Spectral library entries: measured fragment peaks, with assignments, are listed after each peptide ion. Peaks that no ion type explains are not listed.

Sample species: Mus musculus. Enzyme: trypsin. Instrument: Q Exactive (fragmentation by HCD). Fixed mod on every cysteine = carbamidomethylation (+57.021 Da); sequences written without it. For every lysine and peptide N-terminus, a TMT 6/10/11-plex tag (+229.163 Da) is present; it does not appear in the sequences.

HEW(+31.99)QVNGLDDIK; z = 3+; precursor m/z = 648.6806
101.072 0.11 (Imm-Q)
102.055 0.05 (Imm-E)
110.072 0.21 (Imm-H)
172.072 0.06 (int. NG)
230.170 1.00 (tag ion)
248.640 0.04 (b2(2+))
339.234 0.06 (a1)
357.674 0.25 (b3(2+))
367.230 0.24 (b1)
376.276 0.78 (y1)
421.704 0.34 (b4(2+))
489.361 0.45 (y2)
496.272 0.18 (b2)
604.387 0.17 (y3)
686.348 0.05 (a3)
714.341 0.14 (b3)
719.413 0.20 (y4)
842.401 0.15 (b4)
871.509 0.05 (y6-18)
889.520 0.05 (y6)
P(correct): 90%